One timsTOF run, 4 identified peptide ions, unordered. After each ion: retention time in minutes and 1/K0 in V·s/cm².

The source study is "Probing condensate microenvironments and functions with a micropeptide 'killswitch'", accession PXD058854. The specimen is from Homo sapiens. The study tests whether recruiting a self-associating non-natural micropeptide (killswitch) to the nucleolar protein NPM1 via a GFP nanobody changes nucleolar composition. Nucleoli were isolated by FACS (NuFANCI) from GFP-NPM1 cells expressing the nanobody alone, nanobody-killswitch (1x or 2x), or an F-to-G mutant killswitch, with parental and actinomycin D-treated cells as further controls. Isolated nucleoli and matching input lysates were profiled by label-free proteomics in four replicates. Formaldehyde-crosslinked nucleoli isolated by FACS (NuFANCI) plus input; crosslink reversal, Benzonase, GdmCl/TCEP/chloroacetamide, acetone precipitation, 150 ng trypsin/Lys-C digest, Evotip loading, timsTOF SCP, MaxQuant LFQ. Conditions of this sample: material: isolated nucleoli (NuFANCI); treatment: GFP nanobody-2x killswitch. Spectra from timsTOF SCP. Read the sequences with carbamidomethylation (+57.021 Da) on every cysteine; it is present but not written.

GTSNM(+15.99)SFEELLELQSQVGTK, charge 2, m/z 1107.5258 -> 1/K0 1.225, RT 48.3 min
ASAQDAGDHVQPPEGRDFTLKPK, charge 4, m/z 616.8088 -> 1/K0 0.854, RT 24.1 min
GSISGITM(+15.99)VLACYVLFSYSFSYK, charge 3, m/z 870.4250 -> 1/K0 1.108, RT 66.7 min
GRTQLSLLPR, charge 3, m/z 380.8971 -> 1/K0 0.737, RT 29.0 min